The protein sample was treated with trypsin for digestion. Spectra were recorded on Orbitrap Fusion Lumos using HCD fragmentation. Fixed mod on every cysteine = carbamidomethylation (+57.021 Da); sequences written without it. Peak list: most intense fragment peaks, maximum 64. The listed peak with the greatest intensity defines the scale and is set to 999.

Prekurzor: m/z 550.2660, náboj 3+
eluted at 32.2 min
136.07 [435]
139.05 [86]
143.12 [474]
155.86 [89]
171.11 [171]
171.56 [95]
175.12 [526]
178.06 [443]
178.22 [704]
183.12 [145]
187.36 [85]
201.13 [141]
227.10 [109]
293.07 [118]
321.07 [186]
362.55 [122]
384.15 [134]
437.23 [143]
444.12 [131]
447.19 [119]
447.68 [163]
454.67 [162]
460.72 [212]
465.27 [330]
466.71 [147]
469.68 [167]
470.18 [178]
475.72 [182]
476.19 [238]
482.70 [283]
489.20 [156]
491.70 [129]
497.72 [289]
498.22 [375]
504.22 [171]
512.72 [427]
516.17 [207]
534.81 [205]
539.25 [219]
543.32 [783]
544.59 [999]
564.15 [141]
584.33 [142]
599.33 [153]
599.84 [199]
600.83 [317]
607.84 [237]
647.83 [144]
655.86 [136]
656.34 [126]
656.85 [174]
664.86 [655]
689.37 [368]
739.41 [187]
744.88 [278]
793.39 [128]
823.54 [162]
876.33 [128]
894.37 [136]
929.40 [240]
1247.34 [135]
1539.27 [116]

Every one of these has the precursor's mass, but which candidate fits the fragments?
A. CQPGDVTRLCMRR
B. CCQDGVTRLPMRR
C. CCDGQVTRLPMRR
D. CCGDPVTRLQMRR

B
Match counts for b and y ions: 2 for A, 9 for B, 6 for C and 4 for D.

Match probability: 99%
Peak annotations: {"p-NH3+++": 544.59, "y9++": 543.32, "y11++": 664.86, "y1": 175.12, "y7++": 465.27, "y10++": 600.83, "y12++": 744.88, "y9-NH3++": 534.81, "b2": 321.07, "y11-NH3++ isotope": 656.85, "b8++": 489.20, "b4": 564.15, "y11-H2O++": 655.86, "y11-NH3++": 656.34, "a2": 293.07}